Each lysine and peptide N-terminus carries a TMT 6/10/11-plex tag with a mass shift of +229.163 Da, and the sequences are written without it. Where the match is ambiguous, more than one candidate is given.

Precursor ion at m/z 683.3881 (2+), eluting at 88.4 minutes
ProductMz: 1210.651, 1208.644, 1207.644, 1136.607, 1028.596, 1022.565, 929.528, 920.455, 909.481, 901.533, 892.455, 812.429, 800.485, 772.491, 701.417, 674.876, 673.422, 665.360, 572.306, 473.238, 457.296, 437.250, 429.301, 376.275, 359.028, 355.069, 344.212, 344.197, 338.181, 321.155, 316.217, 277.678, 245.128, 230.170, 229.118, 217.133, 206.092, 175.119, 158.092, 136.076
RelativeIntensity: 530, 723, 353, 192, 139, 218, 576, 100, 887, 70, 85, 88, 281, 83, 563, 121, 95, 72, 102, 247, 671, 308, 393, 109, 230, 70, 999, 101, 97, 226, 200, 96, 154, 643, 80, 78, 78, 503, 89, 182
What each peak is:
175.12: y1
338.18: y2
437.25: y3
665.36: y5
812.43: y6
909.48: y7
1022.57: y8
344.21: b1
457.30: b2
701.42: b4
800.49: b5
929.53: b6
1028.60: b7
158.09: y1-NH3
321.16: y2-NH3
892.46: y7-NH3
316.22: a1
429.30: a2
673.42: a4
772.49: a5
901.53: a6
674.88: precursor-NH3²⁺
217.13: int. PF-CO
229.12: int. VE
245.13: int. PF
344.20: int. PFV
473.24: int. PFVE
572.31: int. PFVEV
136.08: imm. Y
230.17: intact tag
Top hit: NLPFVEVYR (confidence 99%)
Chemical formula: C62[13C]4H101N14[15N]O16 | Theoretical neutral mass: 1364.7655 Da | Source protein: Ceramide kinase, isoform A (Cerk, Q9VNA6) | Protein positions: 579-587 | Taxon: Drosophila melanogaster | Precursor neutral mass: 1364.762 Da | Residues whose order the peaks leave open: none

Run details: The sample was prepared from Drosophila melanogaster. Experimental condition: run type: fraction series; strain: w1118; material: thorax (skeletal muscle), male; mixed conditions: age 1 week and 8 weeks; fraction: 3. Digestion protease: trypsin. Instrument = Orbitrap Fusion; fragmentation = HCD.